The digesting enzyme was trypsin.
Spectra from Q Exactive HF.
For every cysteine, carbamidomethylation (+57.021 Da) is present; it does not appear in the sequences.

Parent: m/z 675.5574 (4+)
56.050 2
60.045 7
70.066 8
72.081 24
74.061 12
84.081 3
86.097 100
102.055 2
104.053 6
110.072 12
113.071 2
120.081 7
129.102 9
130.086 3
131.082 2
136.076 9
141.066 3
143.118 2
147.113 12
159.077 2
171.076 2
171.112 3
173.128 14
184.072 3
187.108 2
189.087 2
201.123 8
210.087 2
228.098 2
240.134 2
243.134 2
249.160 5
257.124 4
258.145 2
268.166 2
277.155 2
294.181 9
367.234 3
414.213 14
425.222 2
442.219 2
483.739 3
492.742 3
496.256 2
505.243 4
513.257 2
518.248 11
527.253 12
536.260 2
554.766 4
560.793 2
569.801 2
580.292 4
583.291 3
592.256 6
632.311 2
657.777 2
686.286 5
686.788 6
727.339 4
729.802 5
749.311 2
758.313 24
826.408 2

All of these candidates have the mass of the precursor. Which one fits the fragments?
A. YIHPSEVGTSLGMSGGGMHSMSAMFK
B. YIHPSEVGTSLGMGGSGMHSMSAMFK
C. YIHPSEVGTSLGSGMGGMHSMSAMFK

YIHPSEVGTSLGSGMGGMHSMSAMFK, candidate C.

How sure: confident
Peak assignments: 86.097 imm(L/I), 758.313 y15(2+), 72.081 imm(V), 173.128 internal-SL-CO, 414.213 b3, 74.061 y1(2+), 147.113 y1, 527.253 b10-H2O(2+), 110.072 imm(H), 129.102 y1-H2O, 294.181 y2, 136.076 imm(Y), 201.123 internal-SL, 70.066 imm(P), 60.045 imm(S), 120.081 imm(F), 104.053 imm(M), 592.256 y11(2+), 686.788 y13(2+) 13C, 249.160 a2, 729.802 y14(2+), 686.286 y13(2+), 727.339 b6, 580.292 b5-H2O, 492.742 b9(2+), 171.112 internal-LG, 141.066 internal-GT-H2O, 130.086 y1-NH3, 583.291 y5, 84.081 imm(K-NH3), 483.739 b9-H2O(2+), 277.155 b2, 749.311 y15-H2O(2+), 425.222 y3, 657.777 y12(2+), 131.082 internal-GT-CO, 159.077 internal-GT, 442.219 b8(2+), 258.145 internal-VGT, 189.087 internal-TS, 171.076 internal-TS-H2O, 102.055 imm(E), 143.118 internal-LG-CO, 536.260 b10(2+), 826.408 b7, 240.134 internal-VGT-H2O, 496.256 y4